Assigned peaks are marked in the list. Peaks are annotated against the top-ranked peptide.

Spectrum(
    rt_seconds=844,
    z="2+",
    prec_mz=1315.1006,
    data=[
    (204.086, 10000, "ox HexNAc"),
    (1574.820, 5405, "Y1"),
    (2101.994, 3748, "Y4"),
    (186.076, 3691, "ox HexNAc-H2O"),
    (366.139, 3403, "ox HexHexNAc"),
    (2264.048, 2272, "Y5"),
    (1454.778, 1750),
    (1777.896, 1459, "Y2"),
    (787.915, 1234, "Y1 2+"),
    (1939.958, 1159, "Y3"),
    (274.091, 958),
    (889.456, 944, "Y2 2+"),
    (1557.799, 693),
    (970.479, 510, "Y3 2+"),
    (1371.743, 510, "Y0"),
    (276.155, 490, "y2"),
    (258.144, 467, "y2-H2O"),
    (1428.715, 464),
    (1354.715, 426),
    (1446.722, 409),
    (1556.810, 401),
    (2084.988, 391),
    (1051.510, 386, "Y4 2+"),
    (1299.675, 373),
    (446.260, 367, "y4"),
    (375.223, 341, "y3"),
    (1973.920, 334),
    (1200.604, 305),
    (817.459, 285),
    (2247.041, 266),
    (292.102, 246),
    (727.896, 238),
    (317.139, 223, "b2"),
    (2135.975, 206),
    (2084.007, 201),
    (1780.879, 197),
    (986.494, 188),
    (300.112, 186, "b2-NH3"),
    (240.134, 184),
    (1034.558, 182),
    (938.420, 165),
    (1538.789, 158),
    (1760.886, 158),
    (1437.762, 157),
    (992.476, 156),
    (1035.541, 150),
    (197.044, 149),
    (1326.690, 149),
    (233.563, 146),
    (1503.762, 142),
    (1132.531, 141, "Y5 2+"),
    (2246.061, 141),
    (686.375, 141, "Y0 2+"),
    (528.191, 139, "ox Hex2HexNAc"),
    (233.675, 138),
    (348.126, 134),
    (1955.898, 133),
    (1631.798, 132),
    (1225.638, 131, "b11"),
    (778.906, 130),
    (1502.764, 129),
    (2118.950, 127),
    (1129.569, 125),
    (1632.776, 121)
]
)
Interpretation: C(+57.02)RPINATLAVEK, glycosylated (about 1257 Da of glycan, composition uncertain) - good

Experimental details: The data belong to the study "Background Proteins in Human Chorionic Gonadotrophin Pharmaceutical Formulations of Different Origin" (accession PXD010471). The sample originates from Homo sapiens. Proteins were cut into peptides with trypsin. Instrument and fragmentation method: Q Exactive, HCD.